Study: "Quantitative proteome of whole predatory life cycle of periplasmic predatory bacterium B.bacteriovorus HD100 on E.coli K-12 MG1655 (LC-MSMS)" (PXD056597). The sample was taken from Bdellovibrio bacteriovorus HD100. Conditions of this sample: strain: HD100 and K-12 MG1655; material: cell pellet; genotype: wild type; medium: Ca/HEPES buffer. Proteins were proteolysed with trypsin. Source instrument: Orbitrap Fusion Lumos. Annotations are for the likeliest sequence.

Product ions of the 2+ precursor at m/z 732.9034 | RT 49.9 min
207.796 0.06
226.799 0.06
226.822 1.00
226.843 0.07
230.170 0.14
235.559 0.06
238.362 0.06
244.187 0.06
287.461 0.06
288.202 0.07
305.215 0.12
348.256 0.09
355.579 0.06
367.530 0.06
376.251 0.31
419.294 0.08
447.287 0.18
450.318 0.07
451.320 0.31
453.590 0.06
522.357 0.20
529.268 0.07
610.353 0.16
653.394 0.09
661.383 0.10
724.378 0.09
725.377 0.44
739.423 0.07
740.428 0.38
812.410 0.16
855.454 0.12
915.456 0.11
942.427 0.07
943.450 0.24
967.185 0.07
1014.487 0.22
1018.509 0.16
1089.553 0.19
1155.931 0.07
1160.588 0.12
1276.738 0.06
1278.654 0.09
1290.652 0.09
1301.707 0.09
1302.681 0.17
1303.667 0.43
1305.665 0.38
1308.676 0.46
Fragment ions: 305.215 (whole tag); 348.256 (a1); 376.251 (b1); 419.294 (a2); 447.287 (b2); 451.320 (y1); 522.357 (y2); 610.353 (b3); 653.394 (y3); 725.377 (b4); 740.428 (y4); 812.410 (b5); 855.454 (y5); 915.456 (a6); 943.450 (b6); 1014.487 (b7); 1018.509 (y6); 1089.553 (y7)
Best hit: (+304.21)-AAYDSMAK(+304.21)
Confidence in the match: very high
Mods: a TMTpro tag on the N-terminus and a TMTpro tag on K8
Theoretical neutral mass: 1463.7939 Da
Mass error: -1.2 ppm
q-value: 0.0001
Protein: Urocanate hydratase (hutU, Q6MJM2)
Observed mass: 1463.792 Da
Order not fixed by the main ion series: none